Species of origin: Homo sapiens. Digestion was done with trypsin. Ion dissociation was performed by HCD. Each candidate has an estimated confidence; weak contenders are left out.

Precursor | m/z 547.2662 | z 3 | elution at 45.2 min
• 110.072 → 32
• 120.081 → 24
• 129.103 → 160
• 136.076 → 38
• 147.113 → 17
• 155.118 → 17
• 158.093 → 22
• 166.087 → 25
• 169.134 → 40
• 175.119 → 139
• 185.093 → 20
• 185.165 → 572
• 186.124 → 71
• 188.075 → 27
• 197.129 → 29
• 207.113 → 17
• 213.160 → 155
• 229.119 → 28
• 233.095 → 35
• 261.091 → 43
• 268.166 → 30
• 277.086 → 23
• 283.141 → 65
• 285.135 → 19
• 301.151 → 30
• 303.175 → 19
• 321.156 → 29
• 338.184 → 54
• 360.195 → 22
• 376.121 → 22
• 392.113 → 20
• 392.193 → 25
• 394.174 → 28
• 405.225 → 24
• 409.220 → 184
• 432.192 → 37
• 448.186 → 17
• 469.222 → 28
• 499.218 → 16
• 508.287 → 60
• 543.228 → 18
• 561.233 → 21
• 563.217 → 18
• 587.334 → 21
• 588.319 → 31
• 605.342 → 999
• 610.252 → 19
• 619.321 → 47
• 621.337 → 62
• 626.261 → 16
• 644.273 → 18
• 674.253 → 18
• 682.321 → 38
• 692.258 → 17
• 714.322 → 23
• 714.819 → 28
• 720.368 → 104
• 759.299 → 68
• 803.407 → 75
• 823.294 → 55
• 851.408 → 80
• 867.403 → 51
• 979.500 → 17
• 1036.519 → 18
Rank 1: LVM[Oxidation]EDGKMDPVAYR, 0.99
Modifications: oxidation on M3 | Formula: C70H114N18O23S2 | Precursor error: +1.3 ppm | Matched intensity: 71% | Bond coverage: 11 of 13 | Stretches of unproven order: L1-V2, E4-D5
Peak labels:
y1+	175.12
y2+	338.18
y3+	409.22
y4+	508.29
y5+	605.34
y5++	303.18
y6+	720.37
y7+	851.41
y8+	979.50
y9+	1036.52
y12++	714.32
b2+	213.16
b3+	360.20
y1-NH3+	158.09
y2-NH3+	321.16
y3-NH3+	392.19
y5-NH3+	588.32
y12-CH4SO++	682.32
a2+	185.17
int. PV-CO	169.13
int. GK	186.12
int. PV	197.13
int. PVA	268.17
int. M[Oxidation]E	277.09
int. DGK	301.15
int. M[Oxidation]ED	392.11
int. DGKM	432.19
imm Y	136.08
y12++ isotope	714.82